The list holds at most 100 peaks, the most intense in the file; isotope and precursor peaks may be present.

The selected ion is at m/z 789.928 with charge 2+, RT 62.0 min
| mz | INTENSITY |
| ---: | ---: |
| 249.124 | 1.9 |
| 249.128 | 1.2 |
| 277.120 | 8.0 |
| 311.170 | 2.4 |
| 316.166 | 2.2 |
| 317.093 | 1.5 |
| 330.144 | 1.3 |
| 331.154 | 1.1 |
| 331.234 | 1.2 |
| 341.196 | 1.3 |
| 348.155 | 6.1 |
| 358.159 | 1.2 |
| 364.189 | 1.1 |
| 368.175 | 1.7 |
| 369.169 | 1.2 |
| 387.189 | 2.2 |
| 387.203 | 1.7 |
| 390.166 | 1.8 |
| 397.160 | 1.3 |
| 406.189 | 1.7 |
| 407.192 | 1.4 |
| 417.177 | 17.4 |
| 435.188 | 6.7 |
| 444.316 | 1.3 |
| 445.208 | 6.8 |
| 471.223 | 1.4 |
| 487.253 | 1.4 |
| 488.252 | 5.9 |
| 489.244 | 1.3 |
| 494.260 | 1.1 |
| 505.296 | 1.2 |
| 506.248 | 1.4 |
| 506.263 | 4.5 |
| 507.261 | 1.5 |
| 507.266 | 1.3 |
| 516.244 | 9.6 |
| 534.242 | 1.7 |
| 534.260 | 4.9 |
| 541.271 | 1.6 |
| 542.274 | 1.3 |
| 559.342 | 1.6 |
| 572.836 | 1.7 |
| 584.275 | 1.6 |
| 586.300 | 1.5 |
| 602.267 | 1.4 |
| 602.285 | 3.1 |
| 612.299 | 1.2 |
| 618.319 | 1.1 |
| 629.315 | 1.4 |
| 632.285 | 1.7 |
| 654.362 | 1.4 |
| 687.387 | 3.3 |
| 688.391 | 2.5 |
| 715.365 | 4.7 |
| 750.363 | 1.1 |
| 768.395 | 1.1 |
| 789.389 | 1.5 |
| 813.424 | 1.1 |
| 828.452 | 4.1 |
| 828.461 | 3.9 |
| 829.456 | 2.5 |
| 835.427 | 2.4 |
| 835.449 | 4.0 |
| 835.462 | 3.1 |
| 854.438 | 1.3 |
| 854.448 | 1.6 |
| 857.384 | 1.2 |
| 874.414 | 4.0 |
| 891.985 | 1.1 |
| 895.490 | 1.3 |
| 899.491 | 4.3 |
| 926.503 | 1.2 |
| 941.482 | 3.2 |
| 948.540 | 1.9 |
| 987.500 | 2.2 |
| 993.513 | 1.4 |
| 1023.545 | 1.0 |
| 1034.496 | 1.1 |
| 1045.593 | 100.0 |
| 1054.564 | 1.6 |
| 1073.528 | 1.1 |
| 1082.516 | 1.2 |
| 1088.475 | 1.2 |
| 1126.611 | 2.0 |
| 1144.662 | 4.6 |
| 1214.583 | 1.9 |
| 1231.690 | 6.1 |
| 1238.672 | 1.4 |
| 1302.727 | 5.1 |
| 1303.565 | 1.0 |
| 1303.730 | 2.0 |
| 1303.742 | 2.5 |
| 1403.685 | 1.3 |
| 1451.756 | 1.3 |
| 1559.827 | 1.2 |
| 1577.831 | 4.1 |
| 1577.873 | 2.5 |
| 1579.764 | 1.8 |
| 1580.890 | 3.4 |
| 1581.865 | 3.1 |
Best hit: FEASVPLFEDILAK
Conf.: 99%
PTMs: none
Monoisotopic mass: 1577.8341 Da
Matched intensity: 60%
Bonds covered: 9 of 13
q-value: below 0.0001
Residues the ladder does not order: F1-E2, F8-E9, L12-K14
Assignments:
* 331.234 = y3+
* 444.316 = y4+
* 559.342 = y5+
* 835.462 = y7+
* 948.540 = y8+
* 1045.593 = y9+
* 1144.662 = y10+
* 572.836 = y10++
* 1231.690 = y11+
* 1302.727 = y12+
* 277.120 = b2+
* 348.155 = b3+
* 435.188 = b4+
* 534.260 = b5+
* 330.144 = b3-H2O+
* 417.177 = b4-H2O+
* 516.244 = b5-H2O+
* 249.124 = a2+
* 407.192 = a4+
* 506.263 = a5+
* 358.159 = internal EDI
* 387.189 = internal EASV
* 487.253 = internal PLFE
* 602.285 = internal PLFED
* 715.365 = internal PLFEDI
* 507.266 = a5+ isotope
* 1303.730 = y12+ isotope
* 1303.742 = y12+ isotope

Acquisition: Source organism: Chryseobacterium nematophagum. Digestion of the proteins employed trypsin. Instrument used: timsTOF HT.